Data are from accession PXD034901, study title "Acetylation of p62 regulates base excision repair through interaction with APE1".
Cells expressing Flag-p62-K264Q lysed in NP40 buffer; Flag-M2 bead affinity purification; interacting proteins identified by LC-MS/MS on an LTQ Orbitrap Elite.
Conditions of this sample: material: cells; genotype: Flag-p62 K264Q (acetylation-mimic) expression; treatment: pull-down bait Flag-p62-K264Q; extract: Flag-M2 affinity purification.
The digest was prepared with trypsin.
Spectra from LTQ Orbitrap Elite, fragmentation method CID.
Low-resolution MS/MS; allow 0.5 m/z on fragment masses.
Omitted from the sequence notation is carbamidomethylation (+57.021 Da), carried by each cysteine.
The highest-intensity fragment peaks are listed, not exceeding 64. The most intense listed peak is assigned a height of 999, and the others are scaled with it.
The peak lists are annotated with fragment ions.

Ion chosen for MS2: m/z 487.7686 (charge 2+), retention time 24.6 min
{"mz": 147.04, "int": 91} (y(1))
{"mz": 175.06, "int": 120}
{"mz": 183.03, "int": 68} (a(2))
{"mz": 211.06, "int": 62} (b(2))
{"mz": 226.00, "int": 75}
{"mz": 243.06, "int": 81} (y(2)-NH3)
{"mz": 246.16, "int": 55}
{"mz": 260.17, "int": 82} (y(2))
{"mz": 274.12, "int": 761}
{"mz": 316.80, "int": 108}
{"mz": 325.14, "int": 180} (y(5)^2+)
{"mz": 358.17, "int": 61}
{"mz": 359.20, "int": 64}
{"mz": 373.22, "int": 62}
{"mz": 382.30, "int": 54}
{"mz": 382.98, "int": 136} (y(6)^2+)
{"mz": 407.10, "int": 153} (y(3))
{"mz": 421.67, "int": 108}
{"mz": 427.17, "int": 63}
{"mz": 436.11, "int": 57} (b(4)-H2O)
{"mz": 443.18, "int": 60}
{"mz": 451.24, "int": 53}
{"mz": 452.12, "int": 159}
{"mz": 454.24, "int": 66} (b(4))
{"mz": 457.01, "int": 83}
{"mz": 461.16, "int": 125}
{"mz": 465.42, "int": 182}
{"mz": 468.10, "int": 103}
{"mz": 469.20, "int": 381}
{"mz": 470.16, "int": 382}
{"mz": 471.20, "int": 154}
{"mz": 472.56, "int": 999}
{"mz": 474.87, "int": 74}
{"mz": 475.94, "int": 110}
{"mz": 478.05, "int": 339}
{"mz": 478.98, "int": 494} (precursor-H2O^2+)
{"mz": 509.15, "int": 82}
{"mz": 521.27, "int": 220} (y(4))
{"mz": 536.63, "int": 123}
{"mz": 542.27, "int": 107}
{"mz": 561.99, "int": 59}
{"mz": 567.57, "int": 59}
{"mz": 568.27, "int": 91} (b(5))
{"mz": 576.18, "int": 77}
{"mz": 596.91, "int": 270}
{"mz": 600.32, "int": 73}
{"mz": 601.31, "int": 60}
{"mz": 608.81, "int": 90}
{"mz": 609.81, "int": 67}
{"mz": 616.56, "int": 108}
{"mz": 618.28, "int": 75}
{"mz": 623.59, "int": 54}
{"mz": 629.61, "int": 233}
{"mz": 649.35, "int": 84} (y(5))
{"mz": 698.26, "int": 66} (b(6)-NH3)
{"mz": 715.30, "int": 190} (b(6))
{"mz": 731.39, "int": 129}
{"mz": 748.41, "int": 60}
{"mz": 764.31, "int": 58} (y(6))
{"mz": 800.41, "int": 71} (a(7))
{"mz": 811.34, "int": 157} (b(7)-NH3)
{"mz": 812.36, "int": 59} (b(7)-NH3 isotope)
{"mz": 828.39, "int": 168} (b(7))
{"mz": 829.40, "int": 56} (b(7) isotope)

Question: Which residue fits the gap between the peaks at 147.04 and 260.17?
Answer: The residue mass of leucine or isoleucine (L/I) is 113.08, which matches the gap of 113.13.

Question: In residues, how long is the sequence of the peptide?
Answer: The peptide is 8 residues long.

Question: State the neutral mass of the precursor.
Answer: 973.523 Da [(m/z − 1.00728) × 2].

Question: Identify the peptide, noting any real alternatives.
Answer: [Gln->pyro-Glu]-QVDKNFLK
Reliability: 99%
Other contenders: -